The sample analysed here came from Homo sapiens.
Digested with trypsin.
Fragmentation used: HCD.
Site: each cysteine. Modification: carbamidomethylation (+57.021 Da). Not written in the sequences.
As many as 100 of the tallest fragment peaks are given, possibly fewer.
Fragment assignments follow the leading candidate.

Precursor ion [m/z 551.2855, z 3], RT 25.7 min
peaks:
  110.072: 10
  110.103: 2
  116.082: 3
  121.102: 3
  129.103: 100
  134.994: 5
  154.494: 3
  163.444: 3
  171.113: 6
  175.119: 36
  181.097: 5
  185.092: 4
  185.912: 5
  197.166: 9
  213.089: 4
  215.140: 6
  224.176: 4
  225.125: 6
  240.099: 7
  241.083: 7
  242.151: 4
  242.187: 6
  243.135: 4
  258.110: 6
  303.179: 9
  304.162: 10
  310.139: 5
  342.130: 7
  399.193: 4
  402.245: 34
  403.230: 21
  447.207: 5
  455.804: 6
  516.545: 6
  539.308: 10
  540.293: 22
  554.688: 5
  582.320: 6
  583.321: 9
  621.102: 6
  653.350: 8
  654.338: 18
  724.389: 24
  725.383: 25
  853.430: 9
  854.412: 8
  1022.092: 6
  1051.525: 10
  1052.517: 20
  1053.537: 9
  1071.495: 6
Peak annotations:
m/z 110.072: Imm-H
m/z 175.119: y1
m/z 224.176: b2-18
m/z 242.187: b2
m/z 304.162: y2
m/z 403.230: y3
m/z 540.293: y4
m/z 582.320: b5-18
m/z 654.338: y5
m/z 725.383: y6
m/z 854.412: y7
m/z 1052.517: y9
Possible peptides:
1) KLQETPTEANHVQ[Deamidated]R	60%
2) KLQETPTEAN[Deamidated]HVQR	25%
3) KLQ[Deamidated]ETPTEANHVQR	10%
The fragments leave the site open.
Protein match: Sodium/hydrogen exchanger 9B2 (SLC9B2, Q86UD5) | Position in protein: 58-71 | Precursor neutral mass: 1650.835 Da